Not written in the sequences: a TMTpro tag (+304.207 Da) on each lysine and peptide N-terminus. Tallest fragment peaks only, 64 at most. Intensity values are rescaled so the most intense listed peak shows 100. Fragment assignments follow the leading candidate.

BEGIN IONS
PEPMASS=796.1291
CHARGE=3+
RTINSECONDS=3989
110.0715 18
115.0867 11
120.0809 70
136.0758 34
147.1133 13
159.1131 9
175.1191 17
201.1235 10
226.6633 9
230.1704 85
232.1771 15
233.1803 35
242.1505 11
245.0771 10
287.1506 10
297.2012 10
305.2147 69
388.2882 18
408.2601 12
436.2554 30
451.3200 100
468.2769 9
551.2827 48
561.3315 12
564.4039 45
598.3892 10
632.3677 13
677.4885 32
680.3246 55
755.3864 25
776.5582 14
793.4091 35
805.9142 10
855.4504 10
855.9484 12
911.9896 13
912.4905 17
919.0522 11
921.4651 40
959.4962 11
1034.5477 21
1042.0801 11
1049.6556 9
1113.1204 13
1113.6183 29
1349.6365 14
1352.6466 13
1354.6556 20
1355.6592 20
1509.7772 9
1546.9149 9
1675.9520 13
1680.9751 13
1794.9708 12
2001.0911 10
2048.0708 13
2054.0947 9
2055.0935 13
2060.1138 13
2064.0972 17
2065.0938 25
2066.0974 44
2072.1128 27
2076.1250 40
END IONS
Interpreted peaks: 451.32 is y1 +K, 564.40 is y2 +L, 677.49 is y3 +L, 776.56 is y4 +V, 1049.66 is y7 +GDT, 436.26 is b1 +M, 551.28 is b2 +D, 680.32 is b3 +E, 793.41 is b4 +L, 921.47 is b5 +Q, 1034.55 is b6 +L, 1509.78 is b10, 755.39 is b10²⁺, 805.91 is b11²⁺ +T, 855.45 is b12²⁺ +V, 911.99 is b13²⁺ +L, 408.26 is a1, 201.12 is internal-TV, 242.15 is internal-LQ, 245.08 is internal-DE, 120.08 is imm. F, 305.21 is intact tag, 855.95 is b12²⁺+i, 912.49 is b13²⁺+i
Top candidate: MDELQLFRGDTVLLK
Confidence: firm, 99%
Modified residues: only the fixed ones | Bond coverage: 12 of 14 | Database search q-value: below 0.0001 | From protein: Transitional endoplasmic reticulum ATPase (VCP, P55072) | Protein positions: 46-60 | Taxon: Homo sapiens | Observed mass: 2385.365 Da | Order not fixed by the main ion series: F7-R8, G9-D10

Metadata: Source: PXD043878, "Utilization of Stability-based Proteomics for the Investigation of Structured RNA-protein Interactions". Species sampled: Homo sapiens. Sample details: strain: LNCaP; material: nuclear lysate. The enzyme used for digestion was trypsin. Instrument: Orbitrap Exploris 480 (fragmentation by HCD).